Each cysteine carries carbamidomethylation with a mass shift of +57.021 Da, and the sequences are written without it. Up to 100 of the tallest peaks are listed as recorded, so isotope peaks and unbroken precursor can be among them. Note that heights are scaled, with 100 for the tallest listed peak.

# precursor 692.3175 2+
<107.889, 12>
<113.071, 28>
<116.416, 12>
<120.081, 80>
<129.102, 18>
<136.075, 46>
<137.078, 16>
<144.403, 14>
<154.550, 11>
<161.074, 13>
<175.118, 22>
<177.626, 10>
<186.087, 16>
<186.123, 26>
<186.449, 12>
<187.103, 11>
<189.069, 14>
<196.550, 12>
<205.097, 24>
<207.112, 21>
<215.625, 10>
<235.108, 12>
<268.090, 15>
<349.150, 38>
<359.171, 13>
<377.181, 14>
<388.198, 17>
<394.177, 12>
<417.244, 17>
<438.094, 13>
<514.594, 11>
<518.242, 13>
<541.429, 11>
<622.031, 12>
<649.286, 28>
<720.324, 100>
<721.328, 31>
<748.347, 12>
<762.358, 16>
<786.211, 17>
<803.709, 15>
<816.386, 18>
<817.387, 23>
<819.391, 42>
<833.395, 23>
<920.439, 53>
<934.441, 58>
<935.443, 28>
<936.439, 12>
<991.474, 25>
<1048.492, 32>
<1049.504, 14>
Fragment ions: 175.12 = y1 +R, 649.29 = y6, 720.32 = y7 +A, 819.39 = y8 +V, 920.44 = y9 +T, 991.47 = y10 +A, 1048.49 = y11 +G, 189.07 = b2 +GM, 161.07 = a2, 377.18 = int. FGAT, 120.08 = immonium F, 721.33 = y7 M+1, 1049.50 = y11 M+1
Sequences that fit:
1. GMFGATVANSGSER, 99%
Mods: none; Calculated mass: 1382.6249 Da; Explained intensity: 40%; Observed mass: 1382.620 Da

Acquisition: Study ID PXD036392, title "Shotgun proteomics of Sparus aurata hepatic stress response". The material is from Sparus aurata. Sample details: material: liver; trial: overcrowding; time: 54 days. The sample was digested using trypsin. MS/MS acquired on Q Exactive.